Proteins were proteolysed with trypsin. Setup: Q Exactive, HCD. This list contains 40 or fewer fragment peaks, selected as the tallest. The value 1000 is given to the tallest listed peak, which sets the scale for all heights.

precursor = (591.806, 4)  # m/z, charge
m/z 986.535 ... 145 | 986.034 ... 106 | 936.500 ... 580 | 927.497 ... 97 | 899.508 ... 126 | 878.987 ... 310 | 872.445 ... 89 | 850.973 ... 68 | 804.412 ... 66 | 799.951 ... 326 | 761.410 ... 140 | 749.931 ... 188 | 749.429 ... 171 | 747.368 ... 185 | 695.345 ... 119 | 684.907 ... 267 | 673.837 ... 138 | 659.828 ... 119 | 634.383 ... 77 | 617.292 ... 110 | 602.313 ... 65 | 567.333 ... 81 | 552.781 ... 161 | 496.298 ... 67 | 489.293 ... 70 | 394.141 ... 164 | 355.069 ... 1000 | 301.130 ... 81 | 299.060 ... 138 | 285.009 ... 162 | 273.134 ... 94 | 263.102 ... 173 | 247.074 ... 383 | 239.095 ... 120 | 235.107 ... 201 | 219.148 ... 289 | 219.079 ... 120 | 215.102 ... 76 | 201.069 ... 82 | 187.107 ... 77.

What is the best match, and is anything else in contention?
  MDFVDGTTETVRIPAEIWRK: 0.99

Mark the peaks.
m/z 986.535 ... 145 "y17^2 iso1" | 986.034 ... 106 "y17^2" | 936.500 ... 580 "y16^2" | 927.497 ... 97 "y16-H2O^2" | 899.508 ... 126 "y7" | 878.987 ... 310 "y15^2" | 872.445 ... 89 "?" | 850.973 ... 68 "?" | 804.412 ... 66 "?" | 799.951 ... 326 "y13^2" | 761.410 ... 140 "?" | 749.931 ... 188 "y12^2 iso1" | 749.429 ... 171 "y12^2" | 747.368 ... 185 "?" | 695.345 ... 119 "?" | 684.907 ... 267 "y11^2" | 673.837 ... 138 "?" | 659.828 ... 119 "?" | 634.383 ... 77 "y10^2" | 617.292 ... 110 "?" | 602.313 ... 65 "?" | 567.333 ... 81 "?" | 552.781 ... 161 "?" | 496.298 ... 67 "?" | 489.293 ... 70 "y3" | 394.141 ... 164 "b3" | 355.069 ... 1000 "?" | 301.130 ... 81 "?" | 299.060 ... 138 "?" | 285.009 ... 162 "?" | 273.134 ... 94 "?" | 263.102 ... 173 "?" | 247.074 ... 383 "b2" | 239.095 ... 120 "?" | 235.107 ... 201 "?" | 219.148 ... 289 "?" | 219.079 ... 120 "a2" | 215.102 ... 76 "?" | 201.069 ... 82 "?" | 187.107 ... 77 "?".

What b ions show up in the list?
b2 and b3.

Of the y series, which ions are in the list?
y3, y7, y10, y11, y12, y13, y15, y16 and y17.

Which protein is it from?
Membrane alanine aminopeptidase (CCNA_01202, A0A0H3C5Y0), residues 704 to 723.

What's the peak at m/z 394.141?
m/z: 394.141 | Ion: b3 | Description: the first 3 residues (MDF), charge 1+